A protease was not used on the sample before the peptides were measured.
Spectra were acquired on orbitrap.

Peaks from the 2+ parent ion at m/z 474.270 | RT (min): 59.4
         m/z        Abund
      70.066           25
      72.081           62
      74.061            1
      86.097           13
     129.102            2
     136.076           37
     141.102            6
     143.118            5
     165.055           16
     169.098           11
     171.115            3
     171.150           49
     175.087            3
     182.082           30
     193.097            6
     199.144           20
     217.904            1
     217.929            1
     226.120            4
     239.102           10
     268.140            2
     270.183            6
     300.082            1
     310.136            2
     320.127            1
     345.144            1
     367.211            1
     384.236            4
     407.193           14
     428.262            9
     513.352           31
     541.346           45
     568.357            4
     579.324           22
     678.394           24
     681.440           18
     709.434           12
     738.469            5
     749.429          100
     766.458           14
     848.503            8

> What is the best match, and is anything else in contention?
RLTGIPAGY - 99%

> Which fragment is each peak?
182.082: y1, 239.102: y2, 310.136: y3, 407.193: y4, 428.262: b4, 541.346: b5, 709.434: b7, 766.458: b8, 749.429: b8-NH3, 513.352: a5, 681.440: a7, 141.102: int. PA-CO, 143.118: int. GI-CO, 169.098: int. PA, 171.115: int. GI, 226.120: int. PAG, 70.066: immonium P, 74.061: immonium T, 86.097: immonium L/I, 136.076: immonium Y

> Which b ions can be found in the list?
b4, b5, b7 and b8.

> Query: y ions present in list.
y1, y2, y3 and y4.

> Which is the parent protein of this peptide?
tRNA selenocysteine 1-associated protein 1 (TRNAU1AP, Q9NX07), residues 39 to 47.